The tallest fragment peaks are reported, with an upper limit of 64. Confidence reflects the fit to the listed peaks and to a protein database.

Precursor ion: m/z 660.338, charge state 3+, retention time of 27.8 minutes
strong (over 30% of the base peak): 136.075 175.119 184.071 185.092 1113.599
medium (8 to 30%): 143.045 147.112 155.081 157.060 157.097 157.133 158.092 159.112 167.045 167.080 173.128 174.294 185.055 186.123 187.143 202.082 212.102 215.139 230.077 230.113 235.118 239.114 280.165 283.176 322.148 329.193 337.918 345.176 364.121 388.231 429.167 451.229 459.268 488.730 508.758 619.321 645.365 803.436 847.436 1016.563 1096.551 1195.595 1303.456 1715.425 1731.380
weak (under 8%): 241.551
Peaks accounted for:
- y1, 175.119
- y4, 388.231
- y5, 459.268
- y7, 645.365
- y9, 803.436
- y13, 1113.599
- b2, 230.077
- y1-17, 158.092
- a2, 202.082
- internal PGG, 212.102
- internal VSAS, 345.176
Proposed peptide: NDPSLTTHPGGVSASVAAAAR
Estimated confidence: 90%
Modified residues: none
Calculated mass: 1977.9868 Da
Matched intensity: 37%
Bond coverage: 7 of 20
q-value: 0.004
Observed mass: 1977.992 Da

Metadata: Digestion protease: trypsin. Fragmentation used: HCD.